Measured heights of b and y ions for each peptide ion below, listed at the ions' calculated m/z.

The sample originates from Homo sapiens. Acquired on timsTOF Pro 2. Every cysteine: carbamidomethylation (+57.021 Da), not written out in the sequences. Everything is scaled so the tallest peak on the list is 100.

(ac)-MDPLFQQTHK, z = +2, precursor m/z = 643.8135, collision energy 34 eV
284.172 13 y2
385.219 14 y3
386.138 100 b3
499.222 73 b4
513.278 11 y4
641.337 30 y5
646.291 24 b5
788.405 67 y6
901.489 53 y7
998.542 85 y8
1113.569 11 y9

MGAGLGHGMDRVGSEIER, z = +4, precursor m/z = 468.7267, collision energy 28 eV
304.162 9 y2
417.246 56 y3
473.259 86 y8^2
487.233 8 b6
530.773 11 y9^2
546.288 10 y4
596.293 86 y10^2
624.804 100 y11^2
690.342 51 y6
693.333 50 y12^2
721.844 44 y13^2
789.410 20 y7
806.897 33 y15^2

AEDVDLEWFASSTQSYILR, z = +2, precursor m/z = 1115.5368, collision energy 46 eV
288.203 58 y2
316.114 13 b3
401.287 79 y3
415.182 29 b4
530.209 44 b5
564.350 70 y4
643.293 64 b6
651.382 77 y5
772.336 100 b7
779.441 32 y6
880.489 45 y7
958.415 61 b8
967.521 45 y8
1054.553 51 y9
1105.484 56 b9
1125.590 64 y10
1176.521 14 b10
1263.553 14 b11
1272.658 61 y11
1458.738 13 y12
1587.780 38 y13

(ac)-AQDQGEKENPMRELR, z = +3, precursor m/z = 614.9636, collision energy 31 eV
288.203 63 y2
357.140 22 b3
401.224 7 y6^2
417.246 33 y3
458.245 57 y7^2
522.766 42 y8^2
542.221 15 b5
586.814 48 y9^2
651.335 31 y10^2
679.846 100 y11^2
704.387 27 y5
713.823 40 b12^2
743.875 35 y12^2
801.389 42 y13^2
865.418 46 y14^2
915.483 7 y7
928.401 7 b8
1042.444 7 b9

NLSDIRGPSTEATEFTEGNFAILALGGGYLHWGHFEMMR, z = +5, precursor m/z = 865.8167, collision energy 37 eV
315.166 11 b3
430.193 49 b4
585.791 100 b11^2
615.768 52 y9^2
671.833 68 b13^2
699.378 64 b6
736.355 71 b14^2
756.400 13 b7
810.864 81 y13^2
839.374 54 y14^2
853.453 87 b8
895.916 27 y15^2
907.391 12 y7
931.435 34 y16^2
953.445 12 b18^2
987.977 46 y17^2
1010.466 11 b19^2
1044.519 24 y18^2
1080.037 29 y19^2
1084.000 27 b20^2
1093.471 23 y8
1119.519 11 b21^2
1170.575 14 b11
1210.593 65 y21^2
1230.530 65 y9
1232.603 11 b23^2
1239.104 26 y22^2
1241.612 41 b12
1303.625 23 y23^2
1342.660 13 b13
1343.614 11 y10
1471.702 24 b14
1677.741 27 y14

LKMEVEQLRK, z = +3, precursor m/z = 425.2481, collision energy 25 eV
386.737 79 y6^2
416.298 37 y3
451.259 89 y7^2
502.269 18 b4
516.779 44 y8^2
544.357 100 y4
580.826 21 y9^2
601.338 46 b5
673.399 67 y5
772.468 49 y6
901.510 40 y7
1032.551 86 y8